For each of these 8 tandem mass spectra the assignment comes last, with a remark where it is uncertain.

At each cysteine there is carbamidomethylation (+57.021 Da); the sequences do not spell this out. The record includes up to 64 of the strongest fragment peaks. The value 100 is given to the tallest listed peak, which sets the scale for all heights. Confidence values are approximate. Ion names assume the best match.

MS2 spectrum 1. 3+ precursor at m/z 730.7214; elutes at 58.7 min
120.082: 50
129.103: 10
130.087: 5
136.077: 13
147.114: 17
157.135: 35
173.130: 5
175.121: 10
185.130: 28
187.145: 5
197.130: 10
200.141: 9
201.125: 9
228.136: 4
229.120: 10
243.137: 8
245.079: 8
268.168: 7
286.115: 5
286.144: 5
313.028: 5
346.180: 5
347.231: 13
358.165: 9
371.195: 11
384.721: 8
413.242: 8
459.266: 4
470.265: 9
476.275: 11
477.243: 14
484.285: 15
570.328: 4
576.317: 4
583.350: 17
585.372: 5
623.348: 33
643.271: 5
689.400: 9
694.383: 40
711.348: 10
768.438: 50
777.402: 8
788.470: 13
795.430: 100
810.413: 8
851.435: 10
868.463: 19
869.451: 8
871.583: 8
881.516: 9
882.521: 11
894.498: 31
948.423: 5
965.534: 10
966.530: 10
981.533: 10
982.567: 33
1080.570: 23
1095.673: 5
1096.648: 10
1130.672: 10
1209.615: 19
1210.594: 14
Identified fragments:
147.114: y1 +K
347.231: y3 +SI
476.275: y4 +E
623.348: y5 +F
694.383: y6 +A
795.430: y7 +T
894.498: y8 +V
965.534: y9 +A
1080.570: y10 +D
1209.615: y11 +E
185.130: b2 +AI
413.242: b4 +LD
484.285: b5 +A
583.350: b6 +V
868.463: b9 +NGN
981.533: b10 +I
129.103: y1-18
130.087: y1-17
851.435: b9-17
157.135: a2
173.130: internal VT-28
200.141: internal NI-28
201.125: internal VT
228.136: internal NI
229.120: internal LD
243.137: internal IE
245.079: internal ED
286.115: internal NGN
286.144: internal DAV
358.165: internal IED
120.082: imm F
966.530: y9 isotope
Potential peptides:
1. AILDAVNGNIEDAVTAFESIK 99%
PTMs: none
Error: +9.5 ppm
Precursor neutral mass: 2189.142 Da
Residues the ladder does not order: A1-I2, L3-D4, N7-N9, S19-I20

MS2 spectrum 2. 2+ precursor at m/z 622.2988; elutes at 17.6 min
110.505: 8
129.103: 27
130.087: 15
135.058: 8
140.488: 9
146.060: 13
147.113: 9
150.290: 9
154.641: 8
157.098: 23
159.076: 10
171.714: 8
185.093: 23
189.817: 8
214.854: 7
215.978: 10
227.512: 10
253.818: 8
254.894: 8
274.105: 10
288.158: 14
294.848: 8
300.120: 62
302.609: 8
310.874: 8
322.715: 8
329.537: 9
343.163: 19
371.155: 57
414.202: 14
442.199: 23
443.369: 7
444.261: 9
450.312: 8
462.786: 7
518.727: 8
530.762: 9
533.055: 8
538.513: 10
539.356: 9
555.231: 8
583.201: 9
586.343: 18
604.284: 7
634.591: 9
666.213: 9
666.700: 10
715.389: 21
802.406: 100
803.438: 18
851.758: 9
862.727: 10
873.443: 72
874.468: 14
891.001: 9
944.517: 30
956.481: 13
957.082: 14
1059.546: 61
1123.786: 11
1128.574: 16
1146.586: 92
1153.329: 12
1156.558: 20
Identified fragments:
288.158: y3 +PAT
444.261: y4 +R
802.406: y8
873.443: y9 +A
185.093: b2 +PS
300.120: b3 +D
371.155: b4 +A
442.199: b5 +A
157.098: a2
343.163: a4
414.202: a5
274.105: internal SDA
Potential peptides:
1. PSDAASEAARPAT 99%
PTMs: none
Error: -0.8 ppm
Precursor neutral mass: 1242.583 Da
Residues the ladder does not order: P1-S2, S6-A9, P11-T13

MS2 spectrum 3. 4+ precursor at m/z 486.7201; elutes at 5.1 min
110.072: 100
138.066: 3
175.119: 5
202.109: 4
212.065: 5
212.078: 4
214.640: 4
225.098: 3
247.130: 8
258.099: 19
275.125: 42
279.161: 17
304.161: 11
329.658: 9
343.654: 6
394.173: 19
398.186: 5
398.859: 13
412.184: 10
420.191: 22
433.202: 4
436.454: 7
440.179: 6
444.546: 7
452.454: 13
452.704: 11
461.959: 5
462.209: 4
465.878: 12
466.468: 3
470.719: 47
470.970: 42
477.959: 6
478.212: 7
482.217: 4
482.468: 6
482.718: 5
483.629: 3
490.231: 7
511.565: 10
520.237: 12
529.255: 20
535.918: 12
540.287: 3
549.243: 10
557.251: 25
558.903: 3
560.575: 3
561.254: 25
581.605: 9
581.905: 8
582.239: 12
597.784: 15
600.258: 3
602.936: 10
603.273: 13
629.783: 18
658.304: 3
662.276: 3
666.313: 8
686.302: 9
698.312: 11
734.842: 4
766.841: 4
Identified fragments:
561.254: y9^2+
629.783: y10^2+ +H
420.191: y10^3+
698.312: y11^2+ +H
465.878: y11^3+
766.841: y12^2+ +H
511.565: y12^3+
557.251: y13^3+ +H
602.936: y14^3+ +H
452.454: y14^4+
275.125: b2 +HH
138.066: b2^2+
412.184: b3 +H
549.243: b4 +H
686.302: b5 +H
343.654: b5^2+
394.173: b3-18
247.130: a2
658.304: a5
482.217: precursor-18^4+
482.468: precursor-17^4+
225.098: internal HS
110.072: imm H
452.704: y14^4+ isotope
482.718: precursor-17^4+ isotope
603.273: y14^3+ isotope
Potential peptides:
1. HHHHHHHHHHRHSSS 90%
PTMs: none
Error: -2.3 ppm
Precursor neutral mass: 1942.851 Da
Residues the ladder does not order: H7-S15

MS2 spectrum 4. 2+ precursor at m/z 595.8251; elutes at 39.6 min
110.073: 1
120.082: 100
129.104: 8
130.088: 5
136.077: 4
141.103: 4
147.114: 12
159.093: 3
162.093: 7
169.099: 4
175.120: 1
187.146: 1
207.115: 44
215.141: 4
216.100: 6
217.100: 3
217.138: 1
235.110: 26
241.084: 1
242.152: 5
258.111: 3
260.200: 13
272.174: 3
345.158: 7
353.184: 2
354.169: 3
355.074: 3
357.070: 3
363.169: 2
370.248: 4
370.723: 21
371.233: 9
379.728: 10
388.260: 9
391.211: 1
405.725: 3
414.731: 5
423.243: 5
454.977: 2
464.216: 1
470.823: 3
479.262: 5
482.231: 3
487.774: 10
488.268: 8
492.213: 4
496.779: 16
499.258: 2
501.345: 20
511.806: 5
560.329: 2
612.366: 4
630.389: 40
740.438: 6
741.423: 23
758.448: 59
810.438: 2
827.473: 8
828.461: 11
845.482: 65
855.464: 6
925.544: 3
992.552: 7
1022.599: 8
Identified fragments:
147.114: y1 +K
260.200: y2 +L
388.260: y3 +Q
501.345: y4 +L
630.389: y5 +E
758.448: y6 +Q
379.728: y6^2+
845.482: y7 +S
423.243: y7^2+
992.552: y8 +F
496.779: y8^2+
129.104: y1-18
130.088: y1-17
370.248: y3-18
371.233: y3-17
740.438: y6-18
741.423: y6-17
370.723: y6-18^2+
827.473: y7-18
828.461: y7-17
414.731: y7-17^2+
487.774: y8-18^2+
488.268: y8-17^2+
207.115: internal FS-28
216.100: internal SQ
217.100: internal FS-18
235.110: internal FS
242.152: internal LQ
258.111: internal QE
345.158: internal FSQ-18
363.169: internal FSQ
492.213: internal FSQE
499.258: internal QELQ
120.082: imm F
Potential peptides:
1. [Acetyl]-RFSQELQLK 90%
PTMs: acetylation on the N-terminus
Error: -8.3 ppm
Precursor neutral mass: 1189.636 Da
Residues the ladder does not order: none

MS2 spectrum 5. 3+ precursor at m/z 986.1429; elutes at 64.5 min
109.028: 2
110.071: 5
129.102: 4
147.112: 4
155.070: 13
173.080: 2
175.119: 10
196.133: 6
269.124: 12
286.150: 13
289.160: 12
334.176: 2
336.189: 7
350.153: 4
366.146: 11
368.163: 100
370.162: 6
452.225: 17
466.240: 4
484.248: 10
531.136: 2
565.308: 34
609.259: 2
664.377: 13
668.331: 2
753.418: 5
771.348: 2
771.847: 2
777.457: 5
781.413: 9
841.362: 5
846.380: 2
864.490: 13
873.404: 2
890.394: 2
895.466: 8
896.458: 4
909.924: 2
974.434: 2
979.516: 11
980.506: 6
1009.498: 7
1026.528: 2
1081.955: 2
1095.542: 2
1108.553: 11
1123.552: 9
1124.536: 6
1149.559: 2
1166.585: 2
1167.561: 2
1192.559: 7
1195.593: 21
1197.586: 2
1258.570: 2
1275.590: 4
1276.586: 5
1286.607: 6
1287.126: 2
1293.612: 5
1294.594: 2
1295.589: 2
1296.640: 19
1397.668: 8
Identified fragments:
175.119: y1 +R
289.160: y2 +N
452.225: y3 +Y
565.308: y4 +L
664.377: y5 +V
777.457: y6 +L
864.490: y7 +S
979.516: y8 +D
1108.553: y9 +E
1195.593: y10 +S
1296.640: y11 +T
1397.668: y12 +T
1276.586: y22^2+
771.348: b13-18^2+
771.847: b13-17^2+
1081.955: b19-17^2+
484.248: internal ERPT
Potential peptides:
1. FKERPTPSLN[Deamidated]NNCTTSEDSLVLYNR 30%
2. FKERPTPSLNN[Deamidated]NCTTSEDSLVLYNR 30%
3. FKERPTPSLNNN[Deamidated]CTTSEDSLVLYNR 25%
4. FKERPTPSLNNNCTTSEDSLVLYNR at M+1 10%
Precursor neutral mass: 2955.407 Da

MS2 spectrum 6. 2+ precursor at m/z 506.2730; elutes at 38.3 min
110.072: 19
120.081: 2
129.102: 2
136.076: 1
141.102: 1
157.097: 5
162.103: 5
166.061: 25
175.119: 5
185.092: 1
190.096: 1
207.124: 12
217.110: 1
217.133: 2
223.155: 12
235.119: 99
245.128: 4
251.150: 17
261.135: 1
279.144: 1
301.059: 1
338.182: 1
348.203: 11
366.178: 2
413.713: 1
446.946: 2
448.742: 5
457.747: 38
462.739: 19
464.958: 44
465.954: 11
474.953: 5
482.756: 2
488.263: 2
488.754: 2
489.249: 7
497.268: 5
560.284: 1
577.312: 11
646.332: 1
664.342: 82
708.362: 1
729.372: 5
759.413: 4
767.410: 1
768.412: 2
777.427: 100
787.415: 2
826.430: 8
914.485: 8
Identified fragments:
175.119: y1 +R
577.312: y5
664.342: y6 +S
777.427: y7 +L
914.485: y8 +H
457.747: y8^2+
235.119: b2 +PH
348.203: b3 +L
245.128: y2-17
489.249: y4-17
560.284: y5-17
646.332: y6-18
759.413: y7-18
448.742: y8-18^2+
217.110: b2-18
488.263: b5-18
207.124: a2
497.268: precursor-18^2+
223.155: internal HL-28
251.150: internal HL
338.182: internal HLS
110.072: imm H
120.081: imm F
Potential peptides:
1. PHLSAPFSR 99%
PTMs: none
Error: +1.7 ppm
Precursor neutral mass: 1010.531 Da
Residues the ladder does not order: A5-S8

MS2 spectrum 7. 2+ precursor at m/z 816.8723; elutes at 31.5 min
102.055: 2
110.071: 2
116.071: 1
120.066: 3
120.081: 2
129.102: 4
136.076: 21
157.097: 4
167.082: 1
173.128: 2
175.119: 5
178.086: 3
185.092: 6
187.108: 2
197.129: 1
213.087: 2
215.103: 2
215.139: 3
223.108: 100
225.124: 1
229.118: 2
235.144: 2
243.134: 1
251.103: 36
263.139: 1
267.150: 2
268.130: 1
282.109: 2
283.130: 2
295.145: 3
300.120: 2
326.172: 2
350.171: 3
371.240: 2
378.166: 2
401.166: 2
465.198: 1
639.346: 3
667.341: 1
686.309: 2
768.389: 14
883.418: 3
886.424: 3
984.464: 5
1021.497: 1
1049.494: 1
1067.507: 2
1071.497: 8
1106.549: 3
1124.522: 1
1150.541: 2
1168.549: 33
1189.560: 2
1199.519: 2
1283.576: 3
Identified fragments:
120.066: y1 +T
283.130: y2 +Y
639.346: y5 +RLS
768.389: y6 +E
883.418: y7 +D
984.464: y8 +T
1071.497: y9 +S
1168.549: y10 +P
1283.576: y11 +D
251.103: b2 +SY
350.171: b3 +V
465.198: b4 +D
102.055: y1-18
1150.541: y10-18
223.108: a2
157.097: internal PS-28
167.082: internal PS-18
185.092: internal PS
187.108: internal VD-28
213.087: internal DP
215.103: internal VD
235.144: internal YV-28
263.139: internal YV
282.109: internal DPS-18
300.120: internal DPS
378.166: internal YVD
401.166: internal DPST
686.309: internal PSTDER
136.076: imm Y
Potential peptides:
1. SYVDPSTDERLSYT 99%
PTMs: none
Error: -0.9 ppm
Precursor neutral mass: 1631.730 Da
Residues the ladder does not order: S1-Y2, R10-S12

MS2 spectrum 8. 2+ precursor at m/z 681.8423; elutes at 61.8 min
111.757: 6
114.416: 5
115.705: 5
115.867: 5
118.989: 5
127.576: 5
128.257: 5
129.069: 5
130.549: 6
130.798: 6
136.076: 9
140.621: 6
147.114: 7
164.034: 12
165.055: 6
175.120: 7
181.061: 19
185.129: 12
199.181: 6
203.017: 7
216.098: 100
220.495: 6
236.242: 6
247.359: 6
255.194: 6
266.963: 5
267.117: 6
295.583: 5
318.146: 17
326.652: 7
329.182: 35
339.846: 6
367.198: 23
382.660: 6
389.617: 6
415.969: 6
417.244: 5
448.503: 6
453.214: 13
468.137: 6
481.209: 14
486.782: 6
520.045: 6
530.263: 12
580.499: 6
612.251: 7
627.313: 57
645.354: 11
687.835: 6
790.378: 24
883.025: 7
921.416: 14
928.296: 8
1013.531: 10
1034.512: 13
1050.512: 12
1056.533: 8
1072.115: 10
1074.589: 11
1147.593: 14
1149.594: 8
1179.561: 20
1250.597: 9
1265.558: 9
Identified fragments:
147.114: y1 +K
367.198: y3 +GY
530.263: y4 +Y
627.313: y5 +P
790.378: y6 +Y
921.416: y7 +M
1034.512: y8 +L
1147.593: y9 +L
216.098: b2 +SQ
329.182: b3 +L
318.146: internal PYG
481.209: internal YPYG
136.076: imm Y
Potential peptides:
1. SQLLMYPYGYK 99%
PTMs: none
Error: +0.8 ppm
Precursor neutral mass: 1361.670 Da
Residues the ladder does not order: S1-Q2, G9-Y10

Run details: Species sampled: Homo sapiens. The fragmentation method was HCD.